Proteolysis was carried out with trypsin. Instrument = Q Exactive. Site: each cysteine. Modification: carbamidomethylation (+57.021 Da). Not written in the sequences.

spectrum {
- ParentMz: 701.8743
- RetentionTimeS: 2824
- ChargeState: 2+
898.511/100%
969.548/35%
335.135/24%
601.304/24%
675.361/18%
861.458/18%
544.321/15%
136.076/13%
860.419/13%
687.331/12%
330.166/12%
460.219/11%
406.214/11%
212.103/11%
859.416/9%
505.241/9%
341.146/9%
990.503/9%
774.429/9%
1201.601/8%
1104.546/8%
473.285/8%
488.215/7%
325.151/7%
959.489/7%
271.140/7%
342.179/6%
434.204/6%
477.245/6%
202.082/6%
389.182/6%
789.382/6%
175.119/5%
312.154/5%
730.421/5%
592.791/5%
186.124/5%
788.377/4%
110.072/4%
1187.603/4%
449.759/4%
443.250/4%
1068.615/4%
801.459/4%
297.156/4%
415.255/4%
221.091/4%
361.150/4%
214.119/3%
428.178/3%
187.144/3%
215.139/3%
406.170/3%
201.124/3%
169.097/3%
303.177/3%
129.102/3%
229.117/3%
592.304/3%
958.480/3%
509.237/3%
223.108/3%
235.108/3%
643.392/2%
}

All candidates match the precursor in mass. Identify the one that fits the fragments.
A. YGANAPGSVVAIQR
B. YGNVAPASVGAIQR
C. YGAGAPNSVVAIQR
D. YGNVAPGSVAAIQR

Select B (YGNVAPASVGAIQR). The b and y ion matches total 5 for A, 14 for B, 3 for C and 11 for D.

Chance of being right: 0.99
What each peak is:
y1	175.119
y2	303.177
y5	544.321
y6	643.392
y7	730.421
y8	801.459
y9	898.511
y9^2	449.759
y10	969.548
y11	1068.615
b2	221.091
b3	335.135
b4	434.204
b5	505.241
b5-NH3	488.215
a5	477.245
internal AP	169.097
internal NV-CO	186.124
internal NV	214.119
internal GNV	271.140
internal GNVA	342.179
immonium Y	136.076